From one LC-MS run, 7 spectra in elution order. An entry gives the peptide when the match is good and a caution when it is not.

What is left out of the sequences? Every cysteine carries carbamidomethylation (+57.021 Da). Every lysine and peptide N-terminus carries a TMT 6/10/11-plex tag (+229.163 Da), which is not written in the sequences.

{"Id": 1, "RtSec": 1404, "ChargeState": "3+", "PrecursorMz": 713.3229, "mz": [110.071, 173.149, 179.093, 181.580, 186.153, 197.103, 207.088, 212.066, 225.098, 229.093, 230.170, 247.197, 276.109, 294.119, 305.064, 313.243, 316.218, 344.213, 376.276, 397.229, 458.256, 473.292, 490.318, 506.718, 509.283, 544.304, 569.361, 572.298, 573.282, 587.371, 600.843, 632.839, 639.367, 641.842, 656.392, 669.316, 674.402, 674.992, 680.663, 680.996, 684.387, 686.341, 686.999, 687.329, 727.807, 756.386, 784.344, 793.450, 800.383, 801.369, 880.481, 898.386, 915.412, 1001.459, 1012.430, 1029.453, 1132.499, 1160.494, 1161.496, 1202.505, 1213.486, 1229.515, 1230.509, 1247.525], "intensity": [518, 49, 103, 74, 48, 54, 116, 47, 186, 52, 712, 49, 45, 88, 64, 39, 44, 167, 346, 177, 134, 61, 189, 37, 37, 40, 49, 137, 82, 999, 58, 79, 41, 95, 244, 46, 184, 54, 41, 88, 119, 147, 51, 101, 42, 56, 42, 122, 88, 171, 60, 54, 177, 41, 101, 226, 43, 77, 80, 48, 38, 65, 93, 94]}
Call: NNNNN(+0.98)NNMS(+79.97)HSPNK - 65%; NNNNNN(+0.98)NMS(+79.97)HSPNK - 15%; none of these - 20%
Ion assignments, taking the likeliest candidate: 587.371 [y3] | 230.170 [cleaved tag] | 110.071 [imm H] | 376.276 [y1] | 656.392 [y4-H2O] | 1029.453 [b7] | 490.318 [y2] | 225.098 [int HS] | 674.402 [y4] | 915.412 [b6] | 397.229 [y5-H2O++] | 801.369 [b5] | 344.213 [b1] | 686.341 [b4] | 572.298 [b3] | 458.256 [b2] | 793.450 [y5-H2O] | 207.088 [int HS-H2O] | 1012.430 [b7-NH3] | 1230.509 [b9-H3PO4 M+1] | 680.996 [parent-H3PO4+++ M+1] | 1161.496 [b8 M+1] | 1160.494 [b8] | 1229.515 [b9-H3PO4] | 305.064 [int S(+79.97)H] | 473.292 [y2-NH3] | 880.481 [y6-H3PO4] | 197.103 [int HS-CO] | 898.386 [b6-NH3] | 229.093 [int NN] | 569.361 [y3-H2O] | 669.316 [b4-NH3] | 316.218 [a1] | 1132.499 [a8] | 784.344 [b5-NH3] | 680.663 [parent-H3PO4+++] | 1001.459 [a7] | 544.304 [a3]

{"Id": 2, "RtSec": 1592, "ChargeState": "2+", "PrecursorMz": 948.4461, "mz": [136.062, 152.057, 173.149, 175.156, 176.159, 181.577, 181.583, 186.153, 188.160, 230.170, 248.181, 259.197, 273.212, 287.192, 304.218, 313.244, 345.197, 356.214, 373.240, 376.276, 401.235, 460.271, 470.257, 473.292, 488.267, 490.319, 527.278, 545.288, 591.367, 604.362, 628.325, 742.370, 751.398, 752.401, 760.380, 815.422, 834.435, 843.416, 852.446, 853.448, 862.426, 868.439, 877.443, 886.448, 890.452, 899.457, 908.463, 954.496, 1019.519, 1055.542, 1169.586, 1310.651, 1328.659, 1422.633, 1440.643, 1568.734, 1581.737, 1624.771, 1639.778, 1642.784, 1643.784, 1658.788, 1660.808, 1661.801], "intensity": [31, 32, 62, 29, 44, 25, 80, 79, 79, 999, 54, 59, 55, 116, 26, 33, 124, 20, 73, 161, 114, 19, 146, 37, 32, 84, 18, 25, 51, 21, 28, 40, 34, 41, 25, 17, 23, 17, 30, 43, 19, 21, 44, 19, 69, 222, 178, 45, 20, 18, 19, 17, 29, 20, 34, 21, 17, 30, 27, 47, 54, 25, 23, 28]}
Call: GNSGTNT(+79.97)TTCTNK selected as M+2 - 50%; GNSGTNTT(+79.97)TCTNK selected as M+2 - 35%; GNSGT(+79.97)NTTTCTNK selected as M+2 - 15%
Ion assignments, taking the likeliest candidate: 230.170 [cleaved tag] | 376.276 [y1] | 470.257 [b3-H2O] | 287.192 [b1] | 401.235 [b2] | 490.319 [y2] | 373.240 [a2] | 259.197 [a1] | 591.367 [y3] | 853.448 [y5 M+1] | 752.401 [y4 M+1] | 742.370 [b6-H2O] | 473.292 [y2-NH3] | 751.398 [y4] | 488.267 [b3] | 852.446 [y5] | 628.325 [b5-H2O] | 760.380 [b6] | 545.288 [b4] | 834.435 [y5-H2O] | 460.271 [a3] | 527.278 [b4-H2O] | 843.416 [b7-H3PO4]

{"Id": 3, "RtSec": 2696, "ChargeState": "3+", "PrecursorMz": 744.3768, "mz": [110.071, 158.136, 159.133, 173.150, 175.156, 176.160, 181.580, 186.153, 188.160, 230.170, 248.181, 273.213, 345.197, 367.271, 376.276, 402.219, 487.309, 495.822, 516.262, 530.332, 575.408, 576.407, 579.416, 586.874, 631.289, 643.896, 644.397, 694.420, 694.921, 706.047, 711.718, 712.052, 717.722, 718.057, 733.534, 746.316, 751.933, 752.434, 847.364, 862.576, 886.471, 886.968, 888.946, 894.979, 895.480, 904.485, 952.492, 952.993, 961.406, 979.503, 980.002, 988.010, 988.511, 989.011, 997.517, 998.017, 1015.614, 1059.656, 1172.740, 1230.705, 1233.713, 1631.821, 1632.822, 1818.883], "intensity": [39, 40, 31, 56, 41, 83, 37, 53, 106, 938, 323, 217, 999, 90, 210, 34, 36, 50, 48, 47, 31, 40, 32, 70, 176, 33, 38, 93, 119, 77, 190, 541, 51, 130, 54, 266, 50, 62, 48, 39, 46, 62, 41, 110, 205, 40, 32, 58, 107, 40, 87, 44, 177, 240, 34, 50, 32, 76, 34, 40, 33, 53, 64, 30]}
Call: N(+0.98)GNDDT(+79.97)NLSQEKK - 85%; none of these - 15%
PTMs: deamidation on N1 and phosphorylation on T6 | Stretches of unproven order: T6-S9
Ion assignments: 345.197 [b1] | 230.170 [cleaved tag] | 746.316 [b5] | 376.276 [y1] | 895.480 [y12-H3PO4++ M+1] | 711.718 [parent-H3PO4+++] | 631.289 [b4] | 694.921 [y8-H3PO4++ M+1] | 894.979 [y12-H3PO4++] | 694.420 [y8-H3PO4++] | 367.271 [y2++] | 1059.656 [y5-H2O] | 586.874 [y6-H2O++] | 752.434 [y9-H3PO4++ M+1] | 733.534 [y2] | 751.933 [y9-H3PO4++] | 495.822 [y4++] | 516.262 [b3] | 530.332 [y5-H2O++] | 862.576 [y3] | 644.397 [y7-H2O++ M+1] | 487.309 [y4-NH3++] | 402.219 [b2] | 1172.740 [y6-H2O] | 643.896 [y7-H2O++]

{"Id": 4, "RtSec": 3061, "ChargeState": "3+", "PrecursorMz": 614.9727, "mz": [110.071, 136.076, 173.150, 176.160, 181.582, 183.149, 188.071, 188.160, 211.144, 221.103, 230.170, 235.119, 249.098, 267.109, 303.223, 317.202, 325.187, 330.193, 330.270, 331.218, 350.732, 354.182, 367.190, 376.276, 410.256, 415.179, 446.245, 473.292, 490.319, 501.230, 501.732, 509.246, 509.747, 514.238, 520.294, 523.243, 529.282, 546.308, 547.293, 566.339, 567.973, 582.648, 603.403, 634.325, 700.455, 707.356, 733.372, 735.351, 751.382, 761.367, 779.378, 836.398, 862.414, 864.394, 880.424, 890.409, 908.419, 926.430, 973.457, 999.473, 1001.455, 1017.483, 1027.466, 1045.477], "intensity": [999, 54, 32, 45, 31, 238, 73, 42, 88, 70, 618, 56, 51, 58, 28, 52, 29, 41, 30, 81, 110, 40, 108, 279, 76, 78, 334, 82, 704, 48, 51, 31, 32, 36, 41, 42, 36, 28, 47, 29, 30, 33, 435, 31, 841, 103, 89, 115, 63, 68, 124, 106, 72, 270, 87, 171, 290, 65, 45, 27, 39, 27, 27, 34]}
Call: TN(+0.98)TS(+79.97)YEHPLNK - 35%; none of these - 65%
Ion assignments: 110.071 [imm H] | 700.455 [y4] | 490.319 [y2] | 230.170 [cleaved tag] | 603.403 [y3] | 446.245 [b2] | 908.419 [b6-H3PO4] | 376.276 [y1] | 183.149 [int PL-CO] | 779.378 [b5-H3PO4] | 350.732 [y4++] | 211.144 [int PL] | 473.292 [y2-NH3] | 331.218 [b1] | 267.109 [int EH] | 235.119 [int HP] | 136.076 [imm Y] | 249.098 [int EH-H2O] | 547.293 [b3] | 523.243 [b7-H3PO4++] | 529.282 [b3-H2O] | 1045.477 [b7-H3PO4] | 325.187 [int PLN] | 303.223 [a1]

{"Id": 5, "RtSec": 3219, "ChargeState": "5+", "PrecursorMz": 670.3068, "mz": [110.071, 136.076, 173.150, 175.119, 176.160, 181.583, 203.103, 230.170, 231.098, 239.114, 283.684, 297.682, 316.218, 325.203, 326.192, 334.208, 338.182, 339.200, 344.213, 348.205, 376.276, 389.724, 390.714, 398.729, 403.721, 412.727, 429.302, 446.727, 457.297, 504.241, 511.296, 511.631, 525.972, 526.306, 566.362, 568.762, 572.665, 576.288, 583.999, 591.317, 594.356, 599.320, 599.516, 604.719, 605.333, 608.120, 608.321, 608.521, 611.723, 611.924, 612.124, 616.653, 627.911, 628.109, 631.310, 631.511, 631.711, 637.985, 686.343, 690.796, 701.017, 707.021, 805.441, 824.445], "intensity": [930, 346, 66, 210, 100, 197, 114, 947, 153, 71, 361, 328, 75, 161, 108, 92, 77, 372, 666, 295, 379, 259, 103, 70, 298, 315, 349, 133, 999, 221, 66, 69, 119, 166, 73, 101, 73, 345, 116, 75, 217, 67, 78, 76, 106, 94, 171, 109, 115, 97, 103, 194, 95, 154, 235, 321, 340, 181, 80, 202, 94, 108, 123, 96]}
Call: NIHTEIQS(+79.97)CSDT(+79.97)S(+79.97)KKDTHYR - 20%; NIHTEIQSCS(+79.97)DT(+79.97)S(+79.97)KKDTHYR - 15%; NIHTEIQS(+79.97)CS(+79.97)DTS(+79.97)KKDTHYR - 15%; NIHTEIQS(+79.97)CS(+79.97)DT(+79.97)SKKDTHYR - 10%; none of these - 40%
Ion assignments, taking the likeliest candidate: 457.297 [b2] | 230.170 [cleaved tag] | 110.071 [imm H] | 344.213 [b1] | 339.200 [b4-H2O++] | 429.302 [a2] | 136.076 [imm Y] | 576.288 [y4] | 297.682 [b3++] | 412.727 [b5++] | 403.721 [b5-H2O++] | 348.205 [b4++] | 594.356 [b3] | 175.119 [y1] | 231.098 [int TE] | 203.103 [int TE-CO] | 824.445 [b5] | 338.182 [y2] | 316.218 [a1] | 566.362 [a3] | 239.114 [int HT]

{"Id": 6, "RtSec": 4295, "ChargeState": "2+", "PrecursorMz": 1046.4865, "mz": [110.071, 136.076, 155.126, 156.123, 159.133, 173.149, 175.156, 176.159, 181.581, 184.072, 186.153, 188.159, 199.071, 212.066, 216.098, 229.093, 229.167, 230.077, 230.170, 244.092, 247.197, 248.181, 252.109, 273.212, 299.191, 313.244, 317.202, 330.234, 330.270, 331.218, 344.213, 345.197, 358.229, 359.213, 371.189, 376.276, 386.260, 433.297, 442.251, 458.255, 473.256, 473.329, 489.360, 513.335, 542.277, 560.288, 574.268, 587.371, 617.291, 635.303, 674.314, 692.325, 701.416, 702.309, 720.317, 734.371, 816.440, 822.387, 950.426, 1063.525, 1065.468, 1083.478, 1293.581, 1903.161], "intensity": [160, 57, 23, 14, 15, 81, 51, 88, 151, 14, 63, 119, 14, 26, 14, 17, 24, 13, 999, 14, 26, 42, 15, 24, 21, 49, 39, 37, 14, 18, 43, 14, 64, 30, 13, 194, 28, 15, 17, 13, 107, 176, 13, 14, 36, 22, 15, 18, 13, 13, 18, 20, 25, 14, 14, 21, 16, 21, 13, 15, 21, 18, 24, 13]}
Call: QDSCFT(+79.97)NIDNNPK selected as M+1 - 95%
PTMs: phosphorylation on T6 | Stretches of unproven order: F5-I8
Ion assignments: 230.170 [cleaved tag] | 376.276 [y1] | 473.329 [y2] | 473.256 [b2] | 358.229 [b1] | 330.234 [a1] | 542.277 [b3-H2O] | 701.416 [y4] | 560.288 [b3] | 692.325 [a4] | 587.371 [y3] | 816.440 [y5] | 702.309 [b4-H2O] | 720.317 [b4] | 950.426 [b6-H3PO4]

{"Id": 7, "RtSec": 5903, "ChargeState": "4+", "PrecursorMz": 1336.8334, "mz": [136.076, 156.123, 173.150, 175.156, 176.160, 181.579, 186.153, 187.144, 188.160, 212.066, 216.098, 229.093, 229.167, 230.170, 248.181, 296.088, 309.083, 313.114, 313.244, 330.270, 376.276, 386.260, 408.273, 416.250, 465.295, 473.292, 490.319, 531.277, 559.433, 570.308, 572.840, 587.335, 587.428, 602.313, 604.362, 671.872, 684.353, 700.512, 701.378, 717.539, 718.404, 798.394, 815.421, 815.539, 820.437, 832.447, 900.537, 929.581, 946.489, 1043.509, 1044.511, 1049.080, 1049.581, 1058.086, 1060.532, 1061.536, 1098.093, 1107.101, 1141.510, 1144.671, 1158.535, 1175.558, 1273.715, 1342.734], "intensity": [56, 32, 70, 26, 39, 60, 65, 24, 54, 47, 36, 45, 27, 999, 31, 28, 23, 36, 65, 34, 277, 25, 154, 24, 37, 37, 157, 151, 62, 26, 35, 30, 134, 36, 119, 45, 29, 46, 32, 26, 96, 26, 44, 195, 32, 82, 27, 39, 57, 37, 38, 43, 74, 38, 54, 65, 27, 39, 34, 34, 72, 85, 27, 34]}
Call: KLDNTNES(+79.97)VKSNDNYT(+79.97)Y(+79.97)ES(+79.97)DVSDTNNTIDNNNNNNK - 10%; KLDNTNES(+79.97)VKSNDNY(+79.97)T(+79.97)YES(+79.97)DVSDTNNTIDNNNNNNK - 10%; KLDNTNES(+79.97)VKSNDNYT(+79.97)Y(+79.97)ESDVS(+79.97)DTNNTIDNNNNNNK - 10%; KLDNTNES(+79.97)VKSNDNY(+79.97)T(+79.97)YESDVS(+79.97)DTNNTIDNNNNNNK - 10%; none of these - 60%
Ion assignments, taking the likeliest candidate: 230.170 [cleaved tag] | 376.276 [y1] | 815.539 [b3] | 490.319 [y2] | 408.273 [b3++] | 587.428 [b1] | 604.362 [y3] | 718.404 [y4] | 1175.558 [y8] | 832.447 [y5] | 1158.535 [y8-NH3] | 1061.536 [y7 M+1] | 559.433 [a1] | 946.489 [y6] | 136.076 [imm Y] | 1060.532 [y7] | 700.512 [b2] | 671.872 [b8-H3PO4++] | 229.093 [int NN] | 815.421 [y5-NH3] | 929.581 [b4] | 1044.511 [y7-NH3 M+1] | 1058.086 [b13-H3PO4++] | 465.295 [b4++] | 1043.509 [y7-NH3] | 473.292 [y2-NH3] | 216.098 [int NT] | 572.840 [b6++] | 1144.671 [b6] | 1342.734 [b8-H3PO4] | 701.378 [y4-NH3] | 587.335 [y3-NH3] | 1273.715 [b7]

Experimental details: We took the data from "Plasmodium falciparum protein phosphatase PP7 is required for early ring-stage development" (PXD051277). The sample was obtained from Plasmodium falciparum 3D7. Sample details: strain: 3D7 DiCre PP7-HA:loxP; material: schizonts (saponin-lysed parasite pellet); medium: RPMI 1640 with Albumax II in human erythrocytes; extract: SMOAC phosphopeptide enrichment, basic reversed-phase fractionation; tmt channels: vehicle (DMSO) vs rapamycin-induced PP7 disruption, 5 each; fraction: fraction 4. Digestion enzyme: trypsin. Acquisition details: instrument Orbitrap Eclipse, fragmentation HCD.